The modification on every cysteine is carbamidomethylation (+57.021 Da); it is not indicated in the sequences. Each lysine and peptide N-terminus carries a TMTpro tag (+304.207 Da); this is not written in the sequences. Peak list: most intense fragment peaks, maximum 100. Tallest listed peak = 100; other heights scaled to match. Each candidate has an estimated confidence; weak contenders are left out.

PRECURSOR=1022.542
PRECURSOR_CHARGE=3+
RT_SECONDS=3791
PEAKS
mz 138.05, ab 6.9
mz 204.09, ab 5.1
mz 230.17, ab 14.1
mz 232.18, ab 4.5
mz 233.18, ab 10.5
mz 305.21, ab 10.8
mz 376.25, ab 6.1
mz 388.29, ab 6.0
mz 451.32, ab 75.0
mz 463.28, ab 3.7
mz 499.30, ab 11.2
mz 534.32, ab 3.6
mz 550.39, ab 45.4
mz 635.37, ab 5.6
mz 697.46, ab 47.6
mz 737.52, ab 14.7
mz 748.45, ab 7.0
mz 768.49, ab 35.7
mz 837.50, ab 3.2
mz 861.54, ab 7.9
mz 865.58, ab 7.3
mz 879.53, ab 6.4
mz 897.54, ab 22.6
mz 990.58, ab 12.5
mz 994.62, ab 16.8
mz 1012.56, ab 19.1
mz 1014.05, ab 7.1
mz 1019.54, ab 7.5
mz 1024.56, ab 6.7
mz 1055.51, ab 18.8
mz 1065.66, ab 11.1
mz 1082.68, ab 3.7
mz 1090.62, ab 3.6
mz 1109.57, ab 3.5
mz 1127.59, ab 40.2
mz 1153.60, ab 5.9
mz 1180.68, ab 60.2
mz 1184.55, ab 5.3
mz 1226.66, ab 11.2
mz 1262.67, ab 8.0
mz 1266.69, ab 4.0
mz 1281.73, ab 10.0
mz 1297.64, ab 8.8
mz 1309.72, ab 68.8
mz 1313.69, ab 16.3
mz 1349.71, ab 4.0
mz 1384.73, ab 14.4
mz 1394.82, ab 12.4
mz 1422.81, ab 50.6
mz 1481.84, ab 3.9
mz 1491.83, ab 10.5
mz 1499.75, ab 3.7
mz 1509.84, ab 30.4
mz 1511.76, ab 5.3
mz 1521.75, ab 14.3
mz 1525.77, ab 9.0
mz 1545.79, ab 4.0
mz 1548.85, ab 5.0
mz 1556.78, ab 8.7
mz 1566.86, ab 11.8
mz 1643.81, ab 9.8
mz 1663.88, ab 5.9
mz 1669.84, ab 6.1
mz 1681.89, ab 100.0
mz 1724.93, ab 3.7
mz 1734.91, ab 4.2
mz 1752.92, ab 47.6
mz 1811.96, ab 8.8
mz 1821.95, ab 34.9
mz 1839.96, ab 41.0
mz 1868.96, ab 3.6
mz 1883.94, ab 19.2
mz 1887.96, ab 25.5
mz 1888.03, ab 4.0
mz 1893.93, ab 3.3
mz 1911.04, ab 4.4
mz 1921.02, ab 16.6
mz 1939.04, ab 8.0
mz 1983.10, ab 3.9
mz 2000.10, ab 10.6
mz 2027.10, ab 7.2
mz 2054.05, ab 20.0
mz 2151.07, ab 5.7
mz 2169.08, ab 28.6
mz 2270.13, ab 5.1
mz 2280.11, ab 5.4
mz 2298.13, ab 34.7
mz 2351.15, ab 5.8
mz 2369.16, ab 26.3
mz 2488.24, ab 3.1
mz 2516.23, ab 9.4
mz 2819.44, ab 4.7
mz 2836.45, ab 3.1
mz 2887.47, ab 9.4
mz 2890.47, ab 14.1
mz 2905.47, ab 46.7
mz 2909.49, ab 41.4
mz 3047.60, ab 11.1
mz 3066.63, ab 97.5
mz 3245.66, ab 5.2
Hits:
1) KQEADELSGDASVDDEAFVK (prob. 99%)
Explained intensity: 67%
Bond coverage: 19 of 19
Fragment assignments:
- y1, 451.32
- y2, 550.39
- y3, 697.46
- y4, 768.49
- y5, 897.54
- y6, 1012.56
- y7, 1127.59
- y8, 1226.66
- y9, 1313.69
- y10, 1384.73
- y11, 1499.75
- y12, 1556.78
- y13, 1643.81
- b1, 737.52
- b2, 865.58
- b3, 994.62
- b4, 1065.66
- b5, 1180.68
- b6, 1309.72
- b7, 1422.81
- b8, 1509.84
- b9, 1566.86
- b10, 1681.89
- b11, 1752.92
- b12, 1839.96
- b13, 1939.04
- b14, 2054.05
- b15, 2169.08
- b16, 2298.13
- b17, 2369.16
- b18, 2516.23
- y5-H2O, 879.53
- y7-H2O, 1109.57
- b8-H2O, 1491.83
- b9-H2O, 1548.85
- b10-H2O, 1663.88
- b11-H2O, 1734.91
- b12-H2O, 1821.95
- b13-H2O, 1921.02
- b15-H2O, 2151.07
- b16-H2O, 2280.11
- b17-H2O, 2351.15
- a6, 1281.73
- a7, 1394.82
- a8, 1481.84
- a11, 1724.93
- a12, 1811.96
- a13, 1911.04
- a16, 2270.13
- a18, 2488.24
- intact tag, 305.21

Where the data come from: Taxonomy: Rattus norvegicus. Experimental condition: material: hippocampus; time: aged (70 weeks old at start); tmt mix: ethanol gavage and water gavage rats; fraction: 16. Digestion was done with trypsin. Spectra were acquired on Q Exactive HF.